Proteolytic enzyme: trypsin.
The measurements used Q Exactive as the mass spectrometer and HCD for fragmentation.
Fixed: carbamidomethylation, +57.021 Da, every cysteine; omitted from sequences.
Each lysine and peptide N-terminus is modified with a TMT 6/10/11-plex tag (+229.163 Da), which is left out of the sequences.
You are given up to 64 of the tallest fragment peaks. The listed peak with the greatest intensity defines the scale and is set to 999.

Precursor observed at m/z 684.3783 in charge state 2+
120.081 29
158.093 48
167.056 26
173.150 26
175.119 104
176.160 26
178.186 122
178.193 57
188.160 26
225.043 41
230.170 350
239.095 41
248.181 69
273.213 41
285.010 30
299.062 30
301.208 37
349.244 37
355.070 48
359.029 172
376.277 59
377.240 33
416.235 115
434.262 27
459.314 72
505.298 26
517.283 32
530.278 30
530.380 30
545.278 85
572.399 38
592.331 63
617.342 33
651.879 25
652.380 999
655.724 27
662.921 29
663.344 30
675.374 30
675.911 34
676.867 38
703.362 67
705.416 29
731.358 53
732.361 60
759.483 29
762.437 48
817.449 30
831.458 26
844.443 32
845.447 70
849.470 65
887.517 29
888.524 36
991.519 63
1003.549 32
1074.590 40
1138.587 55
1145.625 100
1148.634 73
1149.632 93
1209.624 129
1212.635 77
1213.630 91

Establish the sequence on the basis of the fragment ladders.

A neutral mass of 1366.742 Da follows from the precursor at m/z 684.3783 with charge 2+.

Take water plus a proton (19.018) as the start and read the y series from the C-terminus:
y1 175.119: +156.101 = R
y(n) 663.344: +488.225 = a gap, left open
y(n) 991.519: +328.175 = a gap, left open
Gap between the last y ion and the whole peptide (MH+): 376.23 = F with the terminal +229.16

b ions: N-terminus first, starting mass one proton (1.007):
b1 377.240: +376.233 = F with the terminal +229.16
b2 434.262: +57.022 = G
b3 505.298: +71.036 = A
b4 592.331: +87.033 = S
b5 705.416: +113.085 = L/I
b6 762.437: +57.021 = G
b7 849.470: +87.033 = S

From b 849.470, y 175.119 and the neutral mass: 344.17 = a gap, left open

Reading, N- to C-terminus: FGASLGS[344.17]R (unresolved stretches are given as masses). Leu and Ile weigh the same, so both are written L.

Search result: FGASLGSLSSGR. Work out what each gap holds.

LSSG weighs 344.170, for the gap of 344.17.
The peptide's calculated mass is 1366.741 Da.

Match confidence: secure, 99%
Assignments: {"imm F": 120.081, "y1-NH3": 158.093, "y1": 175.119, "cleaved tag": 230.170, "a1": 349.244, "b1": 377.240, "b2": 434.262, "b3": 505.298, "b4": 592.331, "y7": 663.344, "precursor-H2O^2+": 675.374, "b5": 705.416, "b6": 762.437, "b7-H2O": 831.458, "y9-H2O": 845.447, "b7": 849.470, "y11": 991.519}